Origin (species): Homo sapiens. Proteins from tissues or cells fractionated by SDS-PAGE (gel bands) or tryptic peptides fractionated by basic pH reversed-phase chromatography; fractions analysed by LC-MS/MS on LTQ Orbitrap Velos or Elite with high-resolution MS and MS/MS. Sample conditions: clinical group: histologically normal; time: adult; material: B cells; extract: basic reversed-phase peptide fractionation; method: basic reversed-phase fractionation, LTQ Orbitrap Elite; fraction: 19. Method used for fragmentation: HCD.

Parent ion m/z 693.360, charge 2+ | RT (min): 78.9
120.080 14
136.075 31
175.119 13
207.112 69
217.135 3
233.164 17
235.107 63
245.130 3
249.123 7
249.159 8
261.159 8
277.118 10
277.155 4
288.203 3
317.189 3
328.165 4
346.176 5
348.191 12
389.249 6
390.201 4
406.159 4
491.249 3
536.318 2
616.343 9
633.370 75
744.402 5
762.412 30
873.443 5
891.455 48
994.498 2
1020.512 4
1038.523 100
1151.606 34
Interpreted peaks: 175.119 -> y1+ +R, 288.203 -> y2+ +I, 389.249 -> y3+ +T, 536.318 -> y4+ +F, 633.370 -> y5+ +P, 317.189 -> y5++, 762.412 -> y6+ +E, 891.455 -> y7+ +E, 1038.523 -> y8+ +F, 1151.606 -> y9+ +I, 235.107 -> b2+ +AY, 348.191 -> b3+ +I, 616.343 -> y5-NH3+, 744.402 -> y6-H2O+, 873.443 -> y7-H2O+, 1020.512 -> y8-H2O+, 207.112 -> a2+, 233.164 -> int. IF-CO, 245.130 -> int. PF, 249.123 -> int. FT, 249.159 -> int. YI-CO, 261.159 -> int. IF, 277.118 -> int. FE, 277.155 -> int. YI, 328.165 -> int. PFT-H2O, 346.176 -> int. PFT, 390.201 -> int. IFE, 406.159 -> int. FEE, 120.080 -> F immonium, 136.075 -> Y immonium
Match: AYIFEEPFTIR
P(correct): 99%
PTMs: none; Formula: C67H96N14O18; Monoisotopic mass: 1384.7027 Da; Explained intensity: 99%; Bond coverage: 9 of 10; Neutral mass: 1384.705 Da